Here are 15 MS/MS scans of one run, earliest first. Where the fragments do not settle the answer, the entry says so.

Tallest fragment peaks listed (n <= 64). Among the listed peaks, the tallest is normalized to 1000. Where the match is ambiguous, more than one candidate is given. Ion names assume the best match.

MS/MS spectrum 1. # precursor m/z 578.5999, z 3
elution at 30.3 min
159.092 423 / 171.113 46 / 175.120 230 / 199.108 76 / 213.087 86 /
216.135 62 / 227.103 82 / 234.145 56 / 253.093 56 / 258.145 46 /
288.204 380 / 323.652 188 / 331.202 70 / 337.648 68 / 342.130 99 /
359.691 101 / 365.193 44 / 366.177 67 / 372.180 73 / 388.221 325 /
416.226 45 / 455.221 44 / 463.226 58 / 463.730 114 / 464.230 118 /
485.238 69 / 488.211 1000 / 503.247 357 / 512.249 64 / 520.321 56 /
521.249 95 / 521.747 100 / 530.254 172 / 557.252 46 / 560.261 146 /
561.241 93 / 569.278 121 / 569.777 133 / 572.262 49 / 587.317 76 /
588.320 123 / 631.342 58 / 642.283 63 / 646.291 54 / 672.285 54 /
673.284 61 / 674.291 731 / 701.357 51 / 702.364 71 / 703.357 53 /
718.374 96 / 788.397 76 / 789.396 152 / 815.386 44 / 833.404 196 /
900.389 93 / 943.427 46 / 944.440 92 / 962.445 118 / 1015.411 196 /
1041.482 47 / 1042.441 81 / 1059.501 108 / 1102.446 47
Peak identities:
y2 +SK	234.145
y3 +P	331.202
y4 +G	388.221
y5 +N[+0.9840]	503.247
y6 +K	631.342
y7 +S	718.374
y7++	359.691
y8 +D	833.404
y9 +E	962.445
y10 +P	1059.501
y10++	530.254
b4	488.211
b5 +W	674.291
b5++	337.648
b7 +PE	900.389
b8 +D	1015.411
b9 +S	1102.446
b11++ +KN[+0.9840]	673.284
y2-H2O	216.135
y5-H2O	485.238
y7-NH3	701.357
y8-H2O	815.386
y9-H2O	944.440
y10-H2O	1041.482
y10-H2O++	521.249
y10-NH3++	521.747
y12-NH3++	672.285
precursor-H2O+++	572.262
internal PE-CO	199.108
internal PE	227.103
internal PED	342.130
immonium W	159.092
y7-NH3 M+1	702.364
Proposed sequence: RSEDWPEDSKN[+0.9840]GPSK with an M+1 precursor
Conf.: highly likely
Runners-up: none
Monoisotopic mass: 1731.7700 Da; Matched intensity: 64%; From protein: Eukaryotic initiation factor 4A (692781, Q1HPW2); Protein positions: 8-22; Organism: Bombyx mori

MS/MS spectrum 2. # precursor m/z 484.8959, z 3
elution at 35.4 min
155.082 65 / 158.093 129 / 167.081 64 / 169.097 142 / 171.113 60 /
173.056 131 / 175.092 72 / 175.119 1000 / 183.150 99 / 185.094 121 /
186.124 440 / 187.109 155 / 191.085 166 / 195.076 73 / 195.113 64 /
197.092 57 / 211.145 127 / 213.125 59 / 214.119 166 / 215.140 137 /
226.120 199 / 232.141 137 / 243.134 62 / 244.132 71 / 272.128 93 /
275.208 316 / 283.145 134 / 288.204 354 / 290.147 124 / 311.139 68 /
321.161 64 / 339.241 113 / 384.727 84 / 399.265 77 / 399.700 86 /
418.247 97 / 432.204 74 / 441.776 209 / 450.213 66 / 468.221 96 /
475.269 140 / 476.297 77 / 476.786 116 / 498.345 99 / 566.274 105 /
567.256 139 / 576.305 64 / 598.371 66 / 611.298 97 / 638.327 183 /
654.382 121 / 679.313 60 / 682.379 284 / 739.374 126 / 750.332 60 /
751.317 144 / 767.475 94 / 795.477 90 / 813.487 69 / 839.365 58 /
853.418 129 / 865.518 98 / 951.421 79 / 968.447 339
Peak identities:
y1 +R	175.119
y2 +D	290.147
y3 +K[+57.0215]	475.269
y4 +Y	638.327
y5 +T	739.374
y6 +N	853.418
y7 +D	968.447
b2 +DG	173.056
b3 +V	272.128
y1-NH3	158.093
y7-NH3	951.421
a3	244.132
Proposed sequence: DGVNVDNTYK[+57.0215]DR
Conf.: more likely than not
Runners-up: none

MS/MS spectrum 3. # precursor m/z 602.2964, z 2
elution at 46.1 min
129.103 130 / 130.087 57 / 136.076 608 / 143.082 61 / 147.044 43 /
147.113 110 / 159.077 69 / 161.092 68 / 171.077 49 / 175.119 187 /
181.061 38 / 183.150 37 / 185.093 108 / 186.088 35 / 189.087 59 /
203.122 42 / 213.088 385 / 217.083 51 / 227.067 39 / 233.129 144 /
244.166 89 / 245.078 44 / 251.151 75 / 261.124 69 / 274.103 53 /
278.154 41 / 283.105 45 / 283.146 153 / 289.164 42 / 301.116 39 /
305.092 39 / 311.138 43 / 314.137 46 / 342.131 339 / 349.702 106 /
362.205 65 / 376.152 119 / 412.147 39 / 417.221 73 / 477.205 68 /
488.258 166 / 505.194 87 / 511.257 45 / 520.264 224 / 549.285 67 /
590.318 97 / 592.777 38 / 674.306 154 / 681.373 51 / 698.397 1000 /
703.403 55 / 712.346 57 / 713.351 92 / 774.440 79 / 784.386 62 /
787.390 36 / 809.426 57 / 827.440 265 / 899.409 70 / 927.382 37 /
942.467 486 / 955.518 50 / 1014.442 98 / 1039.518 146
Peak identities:
y1 +R	175.119
y2 +N	289.164
y3 +Q	417.221
y4 +A	488.258
y6 +PL	698.397
y6++	349.702
y7 +E	827.440
y8 +D	942.467
y9 +P	1039.518
y9++	520.264
b2 +YP	261.124
b3 +D	376.152
b4 +E	505.194
y6-NH3	681.373
y7-H2O	809.426
y9-H2O++	511.257
a2	233.129
internal PD-CO	185.093
internal PD	213.088
internal DE-CO	217.083
internal DE-H2O	227.067
internal DE	245.078
internal PDE	342.131
immonium Y	136.076
Proposed sequence: YPDEPLAQNR with an M+1 precursor
Conf.: almost certain
Runners-up: none
Monoisotopic mass: 1201.5728 Da; Matched intensity: 65%; From protein: alpha-glucosidase (BmMal2, D8KY55); Protein positions: 242-251; Organism: Bombyx mori

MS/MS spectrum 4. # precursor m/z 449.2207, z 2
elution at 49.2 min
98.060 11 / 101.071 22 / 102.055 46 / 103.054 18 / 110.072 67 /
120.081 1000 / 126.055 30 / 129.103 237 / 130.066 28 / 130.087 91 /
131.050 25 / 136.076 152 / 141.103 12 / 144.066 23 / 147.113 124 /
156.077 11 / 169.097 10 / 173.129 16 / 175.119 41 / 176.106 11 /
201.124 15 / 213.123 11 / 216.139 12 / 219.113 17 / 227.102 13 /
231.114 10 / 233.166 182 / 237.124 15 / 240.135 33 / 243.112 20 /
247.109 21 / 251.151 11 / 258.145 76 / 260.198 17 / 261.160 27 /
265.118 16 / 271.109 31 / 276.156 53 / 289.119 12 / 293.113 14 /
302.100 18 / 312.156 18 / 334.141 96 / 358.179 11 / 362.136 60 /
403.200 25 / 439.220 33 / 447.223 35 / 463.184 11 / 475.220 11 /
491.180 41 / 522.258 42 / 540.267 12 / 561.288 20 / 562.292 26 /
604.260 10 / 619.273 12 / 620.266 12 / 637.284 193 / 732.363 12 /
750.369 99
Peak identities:
y1 +K	147.113
y2 +E	276.156
y3 +Y	439.220
y4 +T	540.267
y5 +D[-18.0106]	637.284
y6 +L	750.369
b2 +FL	261.160
b3 +D[-18.0106]	358.179
y1-H2O	129.103
y1-NH3	130.087
y2-H2O	258.145
y4-H2O	522.258
y5-H2O	619.273
y6-H2O	732.363
a2	233.166
internal TY-CO	237.124
internal TY-H2O	247.109
internal TY	265.118
internal YE	293.113
internal LD[-18.0106]T	312.156
internal D[-18.0106]TY	362.136
internal LD[-18.0106]TY	475.220
internal D[-18.0106]TYE	491.180
immonium E	102.055
immonium F	120.081
immonium Y	136.076
Proposed sequence: FLD[-18.0106]TYEK
Conf.: about even
Runners-up: FLDT[-18.0106]YEK (less likely)
The site of the modification is ambiguous.

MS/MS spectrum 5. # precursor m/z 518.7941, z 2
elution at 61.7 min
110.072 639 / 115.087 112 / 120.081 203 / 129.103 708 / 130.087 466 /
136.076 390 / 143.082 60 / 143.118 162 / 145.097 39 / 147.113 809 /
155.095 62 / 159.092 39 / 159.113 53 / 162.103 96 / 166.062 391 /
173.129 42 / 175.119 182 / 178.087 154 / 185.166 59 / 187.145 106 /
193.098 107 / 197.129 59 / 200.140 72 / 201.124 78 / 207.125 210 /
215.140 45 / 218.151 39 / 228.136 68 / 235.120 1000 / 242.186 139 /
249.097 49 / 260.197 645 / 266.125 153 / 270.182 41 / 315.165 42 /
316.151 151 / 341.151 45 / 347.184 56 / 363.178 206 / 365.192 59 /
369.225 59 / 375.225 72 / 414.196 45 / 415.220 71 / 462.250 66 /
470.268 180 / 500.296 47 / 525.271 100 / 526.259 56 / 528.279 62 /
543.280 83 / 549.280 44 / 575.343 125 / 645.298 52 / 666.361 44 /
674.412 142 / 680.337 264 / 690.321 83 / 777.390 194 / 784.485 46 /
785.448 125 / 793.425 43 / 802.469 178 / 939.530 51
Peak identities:
y1 +K	147.113
y2 +I	260.197
y3 +D	375.225
y5 +SL	575.343
y6 +V	674.412
y7 +Q	802.469
y8 +H	939.530
y8++	470.268
b2 +PH	235.120
b3 +Q	363.178
b4 +V	462.250
b5 +S	549.280
b7 +LD	777.390
y1-H2O	129.103
y1-NH3	130.087
y2-H2O	242.186
y7-NH3	785.448
a2	207.125
internal SL-CO	173.129
internal QV-CO	200.140
internal SL	201.124
internal QV	228.136
internal HQ	266.125
internal QVS	315.165
internal SLD	316.151
internal HQV	365.192
internal VSLD	415.220
immonium H	110.072
Proposed sequence: PHQVSLDIK
Conf.: almost certain
Runners-up: none
Monoisotopic mass: 1035.5713 Da; Matched intensity: 66%; From protein: Transmembrane trafficking protein (Q1HQA9); Protein positions: 105-113; Organism: Bombyx mori

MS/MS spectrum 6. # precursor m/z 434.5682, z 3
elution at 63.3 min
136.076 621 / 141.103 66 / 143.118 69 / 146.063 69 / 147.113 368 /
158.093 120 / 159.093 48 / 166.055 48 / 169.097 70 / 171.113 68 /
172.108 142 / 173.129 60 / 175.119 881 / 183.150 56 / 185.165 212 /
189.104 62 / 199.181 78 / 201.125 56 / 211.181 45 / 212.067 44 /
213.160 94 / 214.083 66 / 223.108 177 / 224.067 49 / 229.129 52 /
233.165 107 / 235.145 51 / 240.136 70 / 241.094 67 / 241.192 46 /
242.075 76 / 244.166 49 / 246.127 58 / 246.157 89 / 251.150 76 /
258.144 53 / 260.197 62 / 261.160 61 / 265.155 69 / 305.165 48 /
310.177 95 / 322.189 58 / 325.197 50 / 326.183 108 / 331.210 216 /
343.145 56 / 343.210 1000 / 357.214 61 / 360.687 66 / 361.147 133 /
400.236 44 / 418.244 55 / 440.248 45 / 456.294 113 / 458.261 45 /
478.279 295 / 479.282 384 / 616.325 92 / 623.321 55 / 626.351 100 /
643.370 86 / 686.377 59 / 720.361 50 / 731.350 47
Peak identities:
y1 +R	175.119
y2 +A	246.157
y3 +P	343.210
y3++	172.108
y4 +I	456.294
y5 +C[+57.0215]	616.325
y6 +D	731.350
b2 +[+42.0106]-SK	258.144
b3 +V	357.214
b4 +T	458.261
b6 +LD	686.377
y1-NH3	158.093
y2-NH3	229.129
y3-H2O	325.197
y3-NH3	326.183
b2-H2O	240.136
b4-H2O	440.248
Proposed sequence: [+42.0106]-SKVTLDC[+57.0215]IPAR
Conf.: highly likely
Runners-up: none
Monoisotopic mass: 1300.6809 Da; Matched intensity: 38%; From protein: Transferrin (692564, O97158); Protein positions: 45-55; Organism: Bombyx mori

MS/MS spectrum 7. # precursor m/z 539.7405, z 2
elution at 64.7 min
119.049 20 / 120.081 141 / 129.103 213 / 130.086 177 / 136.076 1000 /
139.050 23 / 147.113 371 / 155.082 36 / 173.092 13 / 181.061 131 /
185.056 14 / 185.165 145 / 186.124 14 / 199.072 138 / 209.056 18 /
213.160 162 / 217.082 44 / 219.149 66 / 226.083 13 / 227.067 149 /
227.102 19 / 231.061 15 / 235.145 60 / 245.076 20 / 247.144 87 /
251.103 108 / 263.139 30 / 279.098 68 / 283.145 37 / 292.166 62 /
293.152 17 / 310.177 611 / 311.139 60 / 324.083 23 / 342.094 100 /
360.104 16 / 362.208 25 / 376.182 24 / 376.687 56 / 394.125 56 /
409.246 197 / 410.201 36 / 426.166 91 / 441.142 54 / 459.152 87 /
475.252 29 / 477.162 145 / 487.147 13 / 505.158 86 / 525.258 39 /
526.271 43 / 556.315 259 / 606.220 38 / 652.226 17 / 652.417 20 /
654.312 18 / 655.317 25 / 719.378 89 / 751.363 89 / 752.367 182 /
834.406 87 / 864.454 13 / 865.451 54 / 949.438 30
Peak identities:
y1 +K	147.113
y2 +Y	310.177
y3 +V	409.246
y4 +F	556.315
y5 +Y	719.378
y6 +D	834.406
y7 +N[+0.9840]	949.438
b2 +EN[+0.9840]	245.076
b3 +D	360.104
y1-H2O	129.103
y1-NH3	130.086
y2-H2O	292.166
y2-NH3	293.152
b2-H2O	227.067
b3-H2O	342.094
b4-H2O	505.158
b5-H2O	652.226
a2	217.082
internal FV-CO	219.149
internal N[+0.9840]D	231.061
internal VY-CO	235.145
internal FV	247.144
internal DY-CO	251.103
internal VY	263.139
internal DY	279.098
internal YF-CO	283.145
internal YF	311.139
internal N[+0.9840]DY	394.125
internal DYF	426.166
immonium F	120.081
immonium Y	136.076
Proposed sequence: EN[+0.9840]DYFVYK
Conf.: almost certain
Runners-up: none
Monoisotopic mass: 1077.4655 Da; Matched intensity: 71%

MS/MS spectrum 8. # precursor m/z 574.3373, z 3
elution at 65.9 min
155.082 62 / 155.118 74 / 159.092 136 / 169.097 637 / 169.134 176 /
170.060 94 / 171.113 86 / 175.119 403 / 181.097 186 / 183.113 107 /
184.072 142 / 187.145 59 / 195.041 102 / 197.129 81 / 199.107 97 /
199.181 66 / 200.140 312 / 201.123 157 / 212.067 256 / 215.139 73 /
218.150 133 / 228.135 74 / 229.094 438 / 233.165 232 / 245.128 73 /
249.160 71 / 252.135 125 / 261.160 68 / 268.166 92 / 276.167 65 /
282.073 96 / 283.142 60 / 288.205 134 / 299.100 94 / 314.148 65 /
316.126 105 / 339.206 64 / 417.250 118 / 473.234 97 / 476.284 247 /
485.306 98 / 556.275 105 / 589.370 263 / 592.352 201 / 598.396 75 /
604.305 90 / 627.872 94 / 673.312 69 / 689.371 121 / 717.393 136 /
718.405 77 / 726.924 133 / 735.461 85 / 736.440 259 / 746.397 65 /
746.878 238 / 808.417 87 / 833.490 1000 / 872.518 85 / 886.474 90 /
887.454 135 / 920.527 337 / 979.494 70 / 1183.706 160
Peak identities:
y2 +AK	218.150
y5 +GPL	485.306
y6 +L	598.396
y7 +H	735.461
y8 +H	872.518
y11 +PLT	1183.706
y11++	592.352
y12++ +A	627.872
y14++ +PT	726.924
b2 +AP	169.097
b3 +V	268.166
y2-H2O	200.140
y2-NH3	201.123
y14-NH3++	718.405
internal GPLA	339.206
Proposed sequence: APVPTAPLTHHLGPLAK with an M+1 precursor
Conf.: almost certain
Runners-up: none
Monoisotopic mass: 1718.9832 Da; Matched intensity: 24%; From protein: Mutated ebony protein (100270765, B7XDF7); Protein positions: 15-31; Organism: Bombyx mori

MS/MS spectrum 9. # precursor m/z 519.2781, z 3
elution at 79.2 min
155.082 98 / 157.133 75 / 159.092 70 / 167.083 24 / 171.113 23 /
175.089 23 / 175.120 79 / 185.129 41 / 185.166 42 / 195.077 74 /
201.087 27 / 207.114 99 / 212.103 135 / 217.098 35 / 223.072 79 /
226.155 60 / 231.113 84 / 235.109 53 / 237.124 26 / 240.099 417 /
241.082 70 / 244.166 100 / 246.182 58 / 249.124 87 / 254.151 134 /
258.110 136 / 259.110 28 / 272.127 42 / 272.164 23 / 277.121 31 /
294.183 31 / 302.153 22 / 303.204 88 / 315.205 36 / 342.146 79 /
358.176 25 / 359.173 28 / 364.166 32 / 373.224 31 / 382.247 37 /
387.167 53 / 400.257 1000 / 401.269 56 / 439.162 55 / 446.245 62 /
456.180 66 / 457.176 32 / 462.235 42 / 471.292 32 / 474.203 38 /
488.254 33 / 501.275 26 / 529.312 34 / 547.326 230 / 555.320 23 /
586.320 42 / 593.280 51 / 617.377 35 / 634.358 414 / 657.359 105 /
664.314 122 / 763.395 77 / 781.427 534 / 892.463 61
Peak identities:
y2 +PK	244.166
y3 +A	315.205
y5 +GV	471.292
y6 +N[+0.9840]	586.320
y7 +A	657.359
b2 +AL	185.129
b6	555.320
y2-H2O	226.155
a2	157.133
Proposed sequence: ALAEAVNMVAN[+0.9840]GVAPK
Conf.: about even
Runners-up: none

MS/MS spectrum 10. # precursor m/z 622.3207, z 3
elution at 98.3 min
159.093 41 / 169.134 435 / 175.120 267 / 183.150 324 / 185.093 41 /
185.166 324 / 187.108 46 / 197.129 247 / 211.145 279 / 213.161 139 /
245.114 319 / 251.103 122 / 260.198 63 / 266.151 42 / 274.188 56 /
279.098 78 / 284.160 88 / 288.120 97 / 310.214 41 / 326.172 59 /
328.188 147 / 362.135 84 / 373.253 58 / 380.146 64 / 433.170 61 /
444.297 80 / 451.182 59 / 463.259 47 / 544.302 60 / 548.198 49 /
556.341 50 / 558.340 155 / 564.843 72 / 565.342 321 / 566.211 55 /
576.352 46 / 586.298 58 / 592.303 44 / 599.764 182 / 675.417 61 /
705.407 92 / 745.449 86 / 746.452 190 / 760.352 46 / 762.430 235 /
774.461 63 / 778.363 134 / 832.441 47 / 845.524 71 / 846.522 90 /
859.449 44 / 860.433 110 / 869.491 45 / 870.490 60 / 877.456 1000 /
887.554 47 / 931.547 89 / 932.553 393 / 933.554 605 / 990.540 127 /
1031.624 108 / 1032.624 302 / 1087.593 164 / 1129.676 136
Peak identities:
y1 +R	175.120
y2 +V	274.188
y4 +AV	444.297
y5 +N	558.340
y6 +F	705.407
y7 +G	762.430
y8 +N[+0.9840]	877.456
y9 +L	990.540
y10 +P	1087.593
y10++	544.302
b2 +IV	213.161
b3 +D	328.188
b5 +YT	592.303
b7 +AD	778.363
y8-NH3	860.433
b7-H2O	760.352
a2	185.166
internal TAD	288.120
internal DPL	326.172
internal DYT-H2O	362.135
internal DYT	380.146
internal DYTA	451.182
Proposed sequence: IVDYTADPLN[+0.9840]GFNAVVR
Conf.: almost certain
Runners-up: none
Monoisotopic mass: 1863.9367 Da; Matched intensity: 39%; From protein: Larval cuticle protein (100101156, Q2F5V5); Protein positions: 75-91; Organism: Bombyx mori

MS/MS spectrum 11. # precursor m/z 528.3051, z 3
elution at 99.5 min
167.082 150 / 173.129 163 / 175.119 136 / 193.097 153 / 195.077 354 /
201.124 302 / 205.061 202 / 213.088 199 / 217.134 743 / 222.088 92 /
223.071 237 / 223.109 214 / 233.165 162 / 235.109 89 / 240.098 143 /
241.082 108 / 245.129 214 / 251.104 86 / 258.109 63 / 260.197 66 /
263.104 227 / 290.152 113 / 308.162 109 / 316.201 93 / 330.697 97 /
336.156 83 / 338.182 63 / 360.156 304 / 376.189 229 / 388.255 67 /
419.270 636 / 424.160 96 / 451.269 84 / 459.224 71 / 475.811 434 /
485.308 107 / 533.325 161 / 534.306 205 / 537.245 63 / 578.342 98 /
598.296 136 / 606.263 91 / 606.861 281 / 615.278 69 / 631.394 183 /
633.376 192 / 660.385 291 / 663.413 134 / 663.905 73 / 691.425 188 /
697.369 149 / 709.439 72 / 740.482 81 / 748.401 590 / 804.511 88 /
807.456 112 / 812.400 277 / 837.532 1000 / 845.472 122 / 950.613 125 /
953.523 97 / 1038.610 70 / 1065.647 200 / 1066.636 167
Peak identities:
y2 +IK	260.197
y4 +GA	388.255
y5 +P	485.308
y7 +VR	740.482
y8 +P	837.532
y8++	419.270
y9 +L	950.613
y9++	475.811
y10 +D	1065.647
y10++	533.325
y11++ +F	606.861
y12++ +L	663.413
b2 +[+42.0106]-QS	258.109
b2-H2O	240.098
b2-NH3	241.082
b5-H2O	615.278
internal LFD	376.189
internal PVRPGA	578.342
Proposed sequence: [+42.0106]-QSLFDLPVRPGAIK
Conf.: highly likely
Runners-up: none
Monoisotopic mass: 1581.8879 Da; Matched intensity: 33%

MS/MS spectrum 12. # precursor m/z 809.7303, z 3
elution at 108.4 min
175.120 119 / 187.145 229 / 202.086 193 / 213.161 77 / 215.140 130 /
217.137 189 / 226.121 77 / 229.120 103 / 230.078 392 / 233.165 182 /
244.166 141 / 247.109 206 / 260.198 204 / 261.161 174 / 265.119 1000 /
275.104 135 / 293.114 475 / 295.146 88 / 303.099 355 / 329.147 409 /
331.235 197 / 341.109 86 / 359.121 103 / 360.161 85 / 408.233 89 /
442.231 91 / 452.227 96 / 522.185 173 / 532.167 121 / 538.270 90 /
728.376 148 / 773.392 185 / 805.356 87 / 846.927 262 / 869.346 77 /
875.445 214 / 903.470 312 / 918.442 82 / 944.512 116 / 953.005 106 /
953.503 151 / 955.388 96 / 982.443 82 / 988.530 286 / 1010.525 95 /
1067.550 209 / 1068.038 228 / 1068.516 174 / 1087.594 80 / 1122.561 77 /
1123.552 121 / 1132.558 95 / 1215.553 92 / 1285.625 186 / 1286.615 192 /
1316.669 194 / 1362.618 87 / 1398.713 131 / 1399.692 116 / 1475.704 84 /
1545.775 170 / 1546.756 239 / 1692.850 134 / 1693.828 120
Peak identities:
y2 +LK	260.198
y3 +A	331.235
y9	1122.561
y10 +Y	1285.625
y11 +I	1398.713
y12 +F	1545.775
y12++	773.392
y13 +F	1692.850
y13++	846.927
y14++ +L	903.470
y15++ +V	953.005
y16++ +D	1010.525
y17++ +N	1067.550
b2 +YE	293.114
b4 +ND	522.185
b2-H2O	275.104
b9-H2O	1123.552
b10-H2O	1286.615
b15-NH3++	982.443
a2	265.119
internal VL	213.161
internal ND	230.078
internal LF-CO	233.165
internal LF	261.161
internal FF	295.146
internal NDV	329.147
internal END-H2O	341.109
internal END	359.121
internal LFF	408.233
internal NDVL	442.231
internal FIYN	538.270
y15++ M+1	953.503
Proposed sequence: YENDVLFFIYNREYNDALK with an M+1 precursor
Conf.: almost certain
Runners-up: none
Monoisotopic mass: 2425.1590 Da; Matched intensity: 58%; From protein: Low molecular mass lipoprotein 4 (LP4, Q00801); Protein positions: 211-229; Organism: Bombyx mori

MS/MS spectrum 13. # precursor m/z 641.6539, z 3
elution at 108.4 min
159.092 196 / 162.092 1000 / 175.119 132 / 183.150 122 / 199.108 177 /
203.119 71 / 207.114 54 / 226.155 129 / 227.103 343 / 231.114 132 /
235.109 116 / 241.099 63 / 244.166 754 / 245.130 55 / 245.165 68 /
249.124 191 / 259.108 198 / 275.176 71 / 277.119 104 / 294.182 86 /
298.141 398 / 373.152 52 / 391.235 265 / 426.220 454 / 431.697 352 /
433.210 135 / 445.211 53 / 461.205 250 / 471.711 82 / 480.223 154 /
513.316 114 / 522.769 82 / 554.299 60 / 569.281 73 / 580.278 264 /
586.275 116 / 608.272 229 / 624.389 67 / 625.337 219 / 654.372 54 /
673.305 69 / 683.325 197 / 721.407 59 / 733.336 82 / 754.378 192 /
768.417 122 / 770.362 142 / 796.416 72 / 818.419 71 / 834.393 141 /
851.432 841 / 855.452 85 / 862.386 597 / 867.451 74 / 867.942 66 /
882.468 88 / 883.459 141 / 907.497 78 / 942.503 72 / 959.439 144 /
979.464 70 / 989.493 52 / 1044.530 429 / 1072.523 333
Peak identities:
y2 +PK	244.166
y3 +F	391.235
y4 +Y	554.299
y5 +A	625.337
y6 +E	754.378
y7 +P	851.432
y7++	426.220
b2 +[+42.0106]-FS	277.119
b6	862.386
b6++	431.697
b7 +P	959.439
b7++	480.223
b8 +I	1072.523
y2-H2O	226.155
b2-H2O	259.108
b3-H2O	373.152
b7-NH3++	471.711
a1	162.092
a2	249.124
a6	834.393
a8	1044.530
internal EP-CO	199.108
internal AY-CO	207.114
internal EP	227.103
internal AY	235.109
internal FP	245.130
internal PEA	298.141
internal PEAY	461.205
internal WREP	569.281
internal NWRE	586.275
internal PEAYF	608.272
immonium W	159.092
Proposed sequence: [+42.0106]-FSNWREPIPEAYFPK
Conf.: highly likely
Runners-up: none
Monoisotopic mass: 1921.9363 Da; Matched intensity: 74%

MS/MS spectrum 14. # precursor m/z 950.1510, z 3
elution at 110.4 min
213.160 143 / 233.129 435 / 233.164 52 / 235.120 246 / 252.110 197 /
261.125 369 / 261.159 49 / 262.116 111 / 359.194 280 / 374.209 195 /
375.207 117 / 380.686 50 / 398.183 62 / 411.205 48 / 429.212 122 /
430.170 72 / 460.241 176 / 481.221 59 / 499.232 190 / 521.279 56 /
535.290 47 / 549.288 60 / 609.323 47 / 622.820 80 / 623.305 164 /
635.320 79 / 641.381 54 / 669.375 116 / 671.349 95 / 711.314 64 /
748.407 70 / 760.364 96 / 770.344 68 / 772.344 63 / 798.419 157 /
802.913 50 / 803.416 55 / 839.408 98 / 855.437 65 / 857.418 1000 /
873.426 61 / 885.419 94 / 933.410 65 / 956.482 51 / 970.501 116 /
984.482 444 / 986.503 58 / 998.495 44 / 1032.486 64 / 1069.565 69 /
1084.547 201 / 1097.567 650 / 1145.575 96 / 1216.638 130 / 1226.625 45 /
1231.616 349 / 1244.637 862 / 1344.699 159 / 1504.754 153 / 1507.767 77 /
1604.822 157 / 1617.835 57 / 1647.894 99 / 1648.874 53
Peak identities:
y3 +PDK	359.194
y4 +T	460.241
y5 +Y	623.305
y6 +H	760.364
y6++	380.686
y7 +P	857.418
y7++	429.212
y8 +I	970.501
y9 +N	1084.547
y10 +F	1231.616
y11 +L	1344.699
y12 +Y	1507.767
y13 +P	1604.822
y13++	802.913
b2 +VL	213.160
b5 +VYH[+57.0215]	669.375
b6 +E	798.419
b7 +G	855.437
b8 +E	984.482
b9 +L	1097.567
b9++	549.288
b10 +F	1244.637
b10++	622.820
b11++ +P	671.349
b12 +Y	1504.754
b13 +L	1617.835
y7-H2O	839.408
b10-H2O	1226.625
a5	641.381
a8	956.482
a9	1069.565
a10	1216.638
internal PY-CO	233.129
internal LF-CO	233.164
internal PH	235.120
internal PY	261.125
internal LF	261.159
internal PYL	374.209
internal LFN	375.207
internal PHY	398.183
internal PHYT	499.232
internal LFPY	521.279
internal PYLFN	635.320
internal PHYTPD	711.314
internal PYLFNI	748.407
y13++ M+1	803.416
Proposed sequence: VLVYH[+57.0215]EGELFPYLFNIPHYTPDK
Conf.: more likely than not
Runners-up: none

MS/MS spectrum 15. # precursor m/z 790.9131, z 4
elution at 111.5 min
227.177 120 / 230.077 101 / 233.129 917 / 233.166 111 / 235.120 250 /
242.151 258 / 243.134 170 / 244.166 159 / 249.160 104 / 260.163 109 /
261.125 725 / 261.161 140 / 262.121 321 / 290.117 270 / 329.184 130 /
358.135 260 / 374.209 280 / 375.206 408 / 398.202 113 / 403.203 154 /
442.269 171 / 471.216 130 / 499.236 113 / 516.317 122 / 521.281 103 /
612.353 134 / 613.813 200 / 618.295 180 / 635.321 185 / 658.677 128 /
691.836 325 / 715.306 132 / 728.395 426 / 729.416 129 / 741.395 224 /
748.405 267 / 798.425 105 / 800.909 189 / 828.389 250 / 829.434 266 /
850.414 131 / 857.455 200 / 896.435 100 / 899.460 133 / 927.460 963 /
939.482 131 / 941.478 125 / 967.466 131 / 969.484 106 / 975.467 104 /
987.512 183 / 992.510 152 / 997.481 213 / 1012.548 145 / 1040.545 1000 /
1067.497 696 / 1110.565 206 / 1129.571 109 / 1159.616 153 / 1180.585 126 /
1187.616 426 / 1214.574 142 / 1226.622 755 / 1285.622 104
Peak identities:
y2 +QL	260.163
y4 +K[+57.0215]A	516.317
y6 +PD	728.395
y8 +YT	992.510
y9 +H	1129.571
y10 +P	1226.622
y10++	613.813
y13++ +FNI	800.909
y14++ +L	857.455
y16++ +PY	987.512
y16+++	658.677
b5	612.353
b6 +E	741.395
b7 +G	798.425
b8 +E	927.460
b9 +L	1040.545
b10 +F	1187.616
y2-H2O	242.151
y2-NH3	243.134
a8	899.460
a9	1012.548
a10	1159.616
internal PYL	374.209
internal LFN	375.206
internal LFPY	521.281
internal PYLFN	635.321
internal PYLFNI	748.405
Proposed sequence: VLVYHEGELFPYLFNIPHYTPDK[+57.0215]AQL
Conf.: more likely than not
Runners-up: none

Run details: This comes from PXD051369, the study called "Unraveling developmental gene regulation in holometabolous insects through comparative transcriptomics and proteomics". The biological source of the sample is Bombyx mori. Recorded for this sample: material: whole animal; time: pupa, day 3 post-pupation; stage: pupa. Digestion protease: trypsin. The instrument was Orbitrap Exploris 480, and the fragmentation method was HCD.